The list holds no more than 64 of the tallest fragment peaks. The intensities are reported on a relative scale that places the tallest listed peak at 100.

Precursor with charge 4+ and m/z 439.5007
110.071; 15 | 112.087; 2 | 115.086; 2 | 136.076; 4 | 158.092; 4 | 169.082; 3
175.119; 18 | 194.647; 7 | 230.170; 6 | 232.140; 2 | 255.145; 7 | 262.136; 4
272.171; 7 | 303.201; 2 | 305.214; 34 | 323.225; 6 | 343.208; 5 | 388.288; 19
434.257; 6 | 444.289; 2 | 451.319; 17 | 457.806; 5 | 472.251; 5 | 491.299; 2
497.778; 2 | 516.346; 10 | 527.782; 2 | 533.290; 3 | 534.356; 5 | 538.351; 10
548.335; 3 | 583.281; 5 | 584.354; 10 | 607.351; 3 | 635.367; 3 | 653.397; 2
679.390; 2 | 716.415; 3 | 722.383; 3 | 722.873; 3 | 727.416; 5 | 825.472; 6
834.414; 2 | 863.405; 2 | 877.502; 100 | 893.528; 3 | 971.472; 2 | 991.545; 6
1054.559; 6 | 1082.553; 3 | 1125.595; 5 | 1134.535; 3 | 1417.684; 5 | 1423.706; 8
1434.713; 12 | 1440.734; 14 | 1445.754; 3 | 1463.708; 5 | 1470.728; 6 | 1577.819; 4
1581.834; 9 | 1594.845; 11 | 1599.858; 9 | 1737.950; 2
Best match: (tmtpro)-RYHEEK(tmtpro)ER
Match confidence: 0.90
Formula: C64[13C]14H125N19[15N]4O22
Theoretical neutral mass: 1753.9721 Da
Matched intensity: 17%
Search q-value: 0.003
Taxon: Mus musculus
Fragment assignments:
- 305.214: cleaved tag
- 175.119: y1
- 110.071: H immonium
- 136.076: Y immonium
- 158.092: y1-NH3
- 607.351: b2-NH3
- 112.087: R-NH3 immonium
- 497.778: y5++

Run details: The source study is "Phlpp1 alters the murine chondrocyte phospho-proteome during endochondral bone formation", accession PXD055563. Taxon: Mus musculus. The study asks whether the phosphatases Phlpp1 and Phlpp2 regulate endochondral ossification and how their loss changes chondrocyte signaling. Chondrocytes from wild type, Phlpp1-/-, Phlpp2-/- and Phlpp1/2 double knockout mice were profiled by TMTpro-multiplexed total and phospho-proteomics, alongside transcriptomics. Sample details: material: chondrocytes; extract: total protein (unenriched); fraction: 01. The sample was digested using trypsin. These spectra were measured on Orbitrap Fusion Lumos.